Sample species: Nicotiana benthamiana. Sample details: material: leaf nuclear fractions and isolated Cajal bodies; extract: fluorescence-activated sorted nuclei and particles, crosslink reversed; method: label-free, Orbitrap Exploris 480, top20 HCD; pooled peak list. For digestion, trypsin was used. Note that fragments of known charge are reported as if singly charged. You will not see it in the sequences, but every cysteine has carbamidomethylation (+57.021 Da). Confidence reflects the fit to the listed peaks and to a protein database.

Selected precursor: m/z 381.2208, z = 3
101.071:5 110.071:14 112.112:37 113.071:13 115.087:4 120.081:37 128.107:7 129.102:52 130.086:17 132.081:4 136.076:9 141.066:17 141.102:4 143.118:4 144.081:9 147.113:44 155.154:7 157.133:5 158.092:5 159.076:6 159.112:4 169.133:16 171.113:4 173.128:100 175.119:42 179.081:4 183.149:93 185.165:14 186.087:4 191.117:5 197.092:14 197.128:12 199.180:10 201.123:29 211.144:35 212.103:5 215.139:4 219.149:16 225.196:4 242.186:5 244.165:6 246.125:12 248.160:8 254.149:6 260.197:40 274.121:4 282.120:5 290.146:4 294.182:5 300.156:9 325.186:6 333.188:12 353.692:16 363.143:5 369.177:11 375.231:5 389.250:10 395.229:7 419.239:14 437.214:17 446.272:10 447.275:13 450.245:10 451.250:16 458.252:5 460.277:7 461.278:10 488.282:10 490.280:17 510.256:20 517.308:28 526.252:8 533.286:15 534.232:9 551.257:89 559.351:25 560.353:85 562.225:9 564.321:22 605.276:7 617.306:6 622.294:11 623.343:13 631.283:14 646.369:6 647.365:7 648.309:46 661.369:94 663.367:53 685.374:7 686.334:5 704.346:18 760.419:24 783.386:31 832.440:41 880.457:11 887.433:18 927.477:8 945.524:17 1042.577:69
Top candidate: VPIKVDDDLK
Match probability: 0.99
Not ruled out: n/a
Modified residues: none
Precursor mass error: +1.3 ppm
Matched intensity: 21%
Backbone bonds with an ion: 7 of 9
Neutral mass: 1140.641 Da
Residues the ladder does not order: none
Peaks accounted for:
| m/z | ion |
|---|---|
| 147.113 | y1 |
| 260.197 | y2 |
| 605.276 | y5 |
| 704.346 | y6 |
| 832.440 | y7 |
| 945.524 | y8 |
| 1042.577 | y9 |
| 197.128 | b2 |
| 129.102 | y1-H2O |
| 130.086 | y1-NH3 |
| 242.186 | y2-H2O |
| 686.334 | y6-H2O |
| 211.144 | b4-NH3++ |
| 169.133 | a2 |